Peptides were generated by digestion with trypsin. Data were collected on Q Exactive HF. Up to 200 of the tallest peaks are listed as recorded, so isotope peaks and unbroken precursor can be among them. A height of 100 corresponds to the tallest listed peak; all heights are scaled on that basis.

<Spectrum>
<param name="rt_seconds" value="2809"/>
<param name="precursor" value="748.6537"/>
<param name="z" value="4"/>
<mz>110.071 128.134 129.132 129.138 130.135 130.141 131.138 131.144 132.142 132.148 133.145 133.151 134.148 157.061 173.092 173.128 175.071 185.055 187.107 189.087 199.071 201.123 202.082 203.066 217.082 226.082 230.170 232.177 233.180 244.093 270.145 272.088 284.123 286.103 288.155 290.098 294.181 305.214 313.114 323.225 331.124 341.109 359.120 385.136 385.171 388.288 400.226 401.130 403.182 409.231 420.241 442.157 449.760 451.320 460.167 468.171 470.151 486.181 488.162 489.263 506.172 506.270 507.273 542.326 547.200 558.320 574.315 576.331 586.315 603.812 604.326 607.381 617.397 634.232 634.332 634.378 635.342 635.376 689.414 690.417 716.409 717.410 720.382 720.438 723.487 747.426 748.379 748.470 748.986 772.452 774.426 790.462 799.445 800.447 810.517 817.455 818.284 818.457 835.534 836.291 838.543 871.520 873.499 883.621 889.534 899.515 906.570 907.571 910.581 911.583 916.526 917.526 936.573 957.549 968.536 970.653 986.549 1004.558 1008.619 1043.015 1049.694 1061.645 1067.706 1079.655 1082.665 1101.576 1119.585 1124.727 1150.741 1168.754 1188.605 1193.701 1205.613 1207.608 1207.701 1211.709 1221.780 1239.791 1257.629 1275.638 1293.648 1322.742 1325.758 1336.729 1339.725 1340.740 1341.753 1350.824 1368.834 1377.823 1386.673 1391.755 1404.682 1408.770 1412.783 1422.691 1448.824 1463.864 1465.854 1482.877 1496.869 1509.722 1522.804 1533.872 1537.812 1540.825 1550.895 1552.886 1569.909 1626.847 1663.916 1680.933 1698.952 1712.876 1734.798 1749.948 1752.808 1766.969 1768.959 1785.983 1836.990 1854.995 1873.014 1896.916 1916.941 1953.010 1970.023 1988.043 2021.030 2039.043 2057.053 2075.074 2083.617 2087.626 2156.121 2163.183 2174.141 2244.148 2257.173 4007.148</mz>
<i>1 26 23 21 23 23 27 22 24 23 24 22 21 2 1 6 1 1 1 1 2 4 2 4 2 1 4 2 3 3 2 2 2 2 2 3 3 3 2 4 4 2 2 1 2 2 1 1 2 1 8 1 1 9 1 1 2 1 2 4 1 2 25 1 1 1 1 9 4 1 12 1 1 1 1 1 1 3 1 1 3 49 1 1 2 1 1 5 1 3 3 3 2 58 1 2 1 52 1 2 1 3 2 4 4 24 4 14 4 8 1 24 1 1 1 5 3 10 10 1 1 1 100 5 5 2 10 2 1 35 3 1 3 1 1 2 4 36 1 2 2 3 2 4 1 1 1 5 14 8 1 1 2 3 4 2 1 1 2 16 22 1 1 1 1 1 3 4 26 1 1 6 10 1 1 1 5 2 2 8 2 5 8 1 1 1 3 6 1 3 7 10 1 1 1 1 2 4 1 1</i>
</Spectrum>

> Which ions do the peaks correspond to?
reporter ion at 128.134, reporter ion at 129.132, reporter ion at 129.138, reporter ion at 130.135, reporter ion at 130.141, reporter ion at 131.138, reporter ion at 131.144, reporter ion at 132.142, reporter ion at 132.148, reporter ion at 133.145, reporter ion at 133.151, reporter ion at 134.148, int(SS-H2O) at 157.061, int(AT) at 173.092, int(TV-CO) at 173.128, int(SS) at 175.071, int(SD-H2O) at 185.055, int(VS) at 187.107, int(SE-CO) at 189.087, int(SE-H2O) at 199.071, int(TV) at 201.123, int(SN) at 202.082, int(SD) at 203.066, int(SE) at 217.082, int(NE-H2O) at 226.082, int(NE) at 244.093, int(ATP) at 270.145, int(SDS-H2O) at 272.088, int(TVS) at 288.155, int(SDS) at 290.098, cleaved tag at 305.214, int(ESN-H2O) at 313.114, int(ESN) at 331.124, int(TVSD) at 403.182, b1 at 420.241, y1 at 451.320, int(ESNE) at 460.167, b2-H2O at 489.263, b2 at 507.273, a3 at 576.331, b3-H2O at 586.315, b3 at 604.326, int(PSK(+304.21)) at 617.397, a4 at 689.414, b4 at 717.410, a5 at 790.462, b5-H2O at 800.447, b5 at 818.457, y2 at 883.621, a6 at 889.534, b6-H2O at 899.515, b6 at 917.526, y3 at 970.653, b7-H2O at 986.549, b7 at 1004.558, y4-H2O at 1049.694, y4 at 1067.706, b8-H2O at 1101.576, b8 at 1119.585, y5-H2O at 1150.741, y5 at 1168.754, b9-H2O at 1188.605, y6-H2O at 1221.780, y6 at 1239.791, b10-H2O at 1275.638, b10 at 1293.648, y7-H2O at 1350.824, y7 at 1368.834, b11-H2O at 1404.682, b11 at 1422.691, y8-NH3 at 1465.854, y8 at 1482.877, b12 at 1509.722, y9-NH3 at 1552.886, y9 at 1569.909, y10-H2O at 1680.933, y10 at 1698.952, b14-H2O at 1734.798, b14 at 1752.808, y11-NH3 at 1768.959, y11 at 1785.983, y12-H2O at 1854.995, y12 at 1873.014, y13-H2O at 1970.023, y13 at 1988.043, y14-H2O at 2057.053, y14 at 2075.074, y15-H2O at 2156.121, y15 at 2174.141, y16-H2O at 2257.173

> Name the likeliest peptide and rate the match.
#1 (+304.21)-DSPITVSDSSESNEATPSK(+304.21)K(+304.21) (99%)

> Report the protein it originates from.
NACHT and WD repeat domain containing 2 (Nwd2, A0A0G2JZT1), residues 1712 to 1731.

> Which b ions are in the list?
b1, b2, b3, b4, b5, b6, b7, b8, b10, b11, b12 and b14.